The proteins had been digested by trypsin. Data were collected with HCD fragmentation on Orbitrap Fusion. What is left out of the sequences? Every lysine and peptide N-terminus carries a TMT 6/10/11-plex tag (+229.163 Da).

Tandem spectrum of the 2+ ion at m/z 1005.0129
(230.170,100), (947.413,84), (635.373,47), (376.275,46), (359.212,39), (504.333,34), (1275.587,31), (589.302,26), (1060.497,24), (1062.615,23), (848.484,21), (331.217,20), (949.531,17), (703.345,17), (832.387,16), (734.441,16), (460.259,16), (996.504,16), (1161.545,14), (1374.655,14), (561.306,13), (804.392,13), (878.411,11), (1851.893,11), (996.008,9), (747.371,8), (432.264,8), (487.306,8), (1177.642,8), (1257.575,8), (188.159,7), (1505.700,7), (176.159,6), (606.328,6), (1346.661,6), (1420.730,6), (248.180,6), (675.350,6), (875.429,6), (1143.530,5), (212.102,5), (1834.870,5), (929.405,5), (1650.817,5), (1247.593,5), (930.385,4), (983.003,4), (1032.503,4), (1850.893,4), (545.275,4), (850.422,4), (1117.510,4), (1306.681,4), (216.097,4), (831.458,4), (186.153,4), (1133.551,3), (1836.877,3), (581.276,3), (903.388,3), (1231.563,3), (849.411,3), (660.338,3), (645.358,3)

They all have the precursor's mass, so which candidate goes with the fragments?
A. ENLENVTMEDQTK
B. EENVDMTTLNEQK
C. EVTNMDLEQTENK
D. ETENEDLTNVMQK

D. The counts of b and y ions that match are 3 for A, 6 for B, 6 for C and 22 for D.

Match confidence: confident
Peak labels:
216.097 int(TN)
230.170 tag ion
331.217 a1+
359.212 b1+
376.275 y1+
432.264 a2+
460.259 b2+
487.306 y2-NH3+
504.333 y2+
561.306 a3+
589.302 b3+
635.373 y3+
675.350 a4+
703.345 b4+
734.441 y4+
804.392 a5+
831.458 y5-NH3+
832.387 b5+
848.484 y5+
929.405 b6-H2O+
930.385 b6-NH3+
947.413 b6+
949.531 y6+
996.008 precursor-H2O++
996.504 precursor-NH3++
1032.503 a7+
1060.497 b7+
1062.615 y7+
1133.551 a8+
1143.530 b8-H2O+
1161.545 b8+
1177.642 y8+
1247.593 a9+
1257.575 b9-H2O+
1275.587 b9+
1306.681 y9+
1346.661 a10+
1374.655 b10+
1420.730 y10+
1505.700 b11+
1650.817 y12+